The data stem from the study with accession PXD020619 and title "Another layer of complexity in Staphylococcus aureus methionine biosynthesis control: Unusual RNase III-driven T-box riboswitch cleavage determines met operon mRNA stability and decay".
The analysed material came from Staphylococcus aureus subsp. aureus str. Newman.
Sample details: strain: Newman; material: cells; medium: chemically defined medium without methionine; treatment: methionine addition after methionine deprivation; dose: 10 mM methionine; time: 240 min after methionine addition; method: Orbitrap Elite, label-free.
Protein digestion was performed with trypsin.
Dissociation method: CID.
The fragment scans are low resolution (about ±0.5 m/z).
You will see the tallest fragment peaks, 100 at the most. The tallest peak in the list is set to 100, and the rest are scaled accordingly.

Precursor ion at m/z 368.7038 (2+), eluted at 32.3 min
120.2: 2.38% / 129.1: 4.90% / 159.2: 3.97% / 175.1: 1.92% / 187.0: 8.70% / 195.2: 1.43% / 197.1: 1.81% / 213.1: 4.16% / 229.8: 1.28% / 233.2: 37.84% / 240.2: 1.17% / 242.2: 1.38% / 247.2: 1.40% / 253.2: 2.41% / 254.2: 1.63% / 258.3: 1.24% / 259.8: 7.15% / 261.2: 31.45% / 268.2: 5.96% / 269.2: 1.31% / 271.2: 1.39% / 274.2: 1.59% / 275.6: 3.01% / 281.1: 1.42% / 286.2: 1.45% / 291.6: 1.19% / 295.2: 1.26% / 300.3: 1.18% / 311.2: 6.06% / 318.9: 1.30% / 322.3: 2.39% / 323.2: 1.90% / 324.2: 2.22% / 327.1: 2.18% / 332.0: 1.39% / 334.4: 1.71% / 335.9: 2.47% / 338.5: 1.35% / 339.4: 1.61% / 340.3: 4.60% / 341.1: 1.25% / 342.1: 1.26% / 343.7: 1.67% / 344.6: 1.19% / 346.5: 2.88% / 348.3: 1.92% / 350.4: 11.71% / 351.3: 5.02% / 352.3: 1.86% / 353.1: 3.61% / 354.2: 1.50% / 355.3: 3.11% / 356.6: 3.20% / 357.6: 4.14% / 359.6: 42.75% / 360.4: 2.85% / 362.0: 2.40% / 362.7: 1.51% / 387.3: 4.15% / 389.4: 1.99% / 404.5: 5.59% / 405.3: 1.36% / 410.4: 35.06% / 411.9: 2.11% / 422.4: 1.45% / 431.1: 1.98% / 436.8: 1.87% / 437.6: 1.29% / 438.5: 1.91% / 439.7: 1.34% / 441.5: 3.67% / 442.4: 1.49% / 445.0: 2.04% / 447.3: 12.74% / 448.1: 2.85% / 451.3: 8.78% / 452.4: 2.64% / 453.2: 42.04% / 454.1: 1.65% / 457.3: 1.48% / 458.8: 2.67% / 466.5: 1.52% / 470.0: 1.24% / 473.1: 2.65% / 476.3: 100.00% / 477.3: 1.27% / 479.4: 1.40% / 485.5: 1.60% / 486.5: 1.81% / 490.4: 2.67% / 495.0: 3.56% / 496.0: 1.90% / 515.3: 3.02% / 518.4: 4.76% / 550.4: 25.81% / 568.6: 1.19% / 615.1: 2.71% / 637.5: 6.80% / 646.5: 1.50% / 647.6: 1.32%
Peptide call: LFNTGGK
How sure: likely
Fragment annotation:
- 476.3: y5 or b4
- 359.6: precursor-H2O^2
- 233.2: a2
- 261.2: y3 or b2
- 187.0: y2-NH3
- 129.1: y1-H2O
- 515.3: b5-H2O
- 120.2: imm F